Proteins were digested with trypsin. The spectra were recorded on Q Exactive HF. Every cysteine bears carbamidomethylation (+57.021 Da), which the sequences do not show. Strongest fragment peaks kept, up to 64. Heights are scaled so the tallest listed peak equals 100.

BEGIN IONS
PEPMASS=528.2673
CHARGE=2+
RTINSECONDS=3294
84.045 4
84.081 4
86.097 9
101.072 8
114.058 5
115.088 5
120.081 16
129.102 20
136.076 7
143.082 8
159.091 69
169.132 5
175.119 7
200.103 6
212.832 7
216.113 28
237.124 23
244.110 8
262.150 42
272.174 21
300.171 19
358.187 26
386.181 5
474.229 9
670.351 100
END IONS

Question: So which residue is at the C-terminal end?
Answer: Arginine, symbol R.

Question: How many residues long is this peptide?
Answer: 10 residues long.

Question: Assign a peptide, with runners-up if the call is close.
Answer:
* AAGWPVPDSR	very high

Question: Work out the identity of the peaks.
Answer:
a2	115.088
b2	143.082
W immonium	159.091
y1	175.119
b3	200.103
internal GW-CO	216.113
internal GW	244.110
y2	262.150
a4	358.187
b4	386.181
y4	474.229
y6	670.351

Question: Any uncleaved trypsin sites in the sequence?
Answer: No site was missed.

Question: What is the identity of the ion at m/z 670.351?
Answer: Peak m/z 670.351 -> y6: the last 6 residues (PVPDSR), charge 1+.

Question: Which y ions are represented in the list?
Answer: y1, y2, y4 and y6.

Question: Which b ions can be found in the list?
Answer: b2, b3 and b4.